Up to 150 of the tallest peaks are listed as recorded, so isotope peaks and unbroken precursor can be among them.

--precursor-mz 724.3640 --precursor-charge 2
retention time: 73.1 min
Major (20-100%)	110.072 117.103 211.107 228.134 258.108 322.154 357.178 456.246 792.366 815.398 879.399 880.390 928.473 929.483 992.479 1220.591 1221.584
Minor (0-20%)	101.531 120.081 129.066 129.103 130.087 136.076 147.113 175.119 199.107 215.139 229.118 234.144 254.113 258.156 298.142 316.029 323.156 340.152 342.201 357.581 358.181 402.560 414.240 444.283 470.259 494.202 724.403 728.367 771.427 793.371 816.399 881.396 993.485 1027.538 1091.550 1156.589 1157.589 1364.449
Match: VQEVLSGQLGDM[Oxidation]R 0.99
Mods: oxidation on M12
Formula: C59H102N18O22S
Intensity explained: 69%
Bonds covered: 8 of 12
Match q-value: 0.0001
Annotation:
  357.178 b3
  228.134 b2
  211.107 b2-NH3
  879.399 y8
  815.398 y8-CH4SO
  992.479 y9
  322.154 y2
  792.366 y7
  1221.584 y11 iso1
  258.108 int QE
  1220.591 y11
  456.246 b4
  258.156 y2-CH4SO
  494.202 y4
  1156.589 y11-CH4SO
  728.367 y7-CH4SO
  358.181 b3 iso1
  816.399 y8-CH4SO iso1
  340.152 b3-NH3
  993.485 y9 iso1
  470.259 int QEVL
  1091.550 y10
  1157.589 y11-CH4SO iso1
  229.118 int EV
  175.119 y1
  793.371 y7 iso1
  342.201 int EVL
  323.156 y2 iso1

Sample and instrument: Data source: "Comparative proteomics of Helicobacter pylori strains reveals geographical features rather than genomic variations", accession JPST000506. The study profiles the whole proteomes of 7 Helicobacter pylori strains by LC-MS/MS. It searches the data against a non-redundant tryptic peptide database built from 52 sequenced H. pylori genomes, so that strains without a sequenced genome can also be analysed. Strains are clustered by proteome profile and compared with genome-based clustering, and phosphorylation sites are identified. Conditions of this sample: organism: Helicobacter pylori. Proteins were subjected to digestion with trypsin.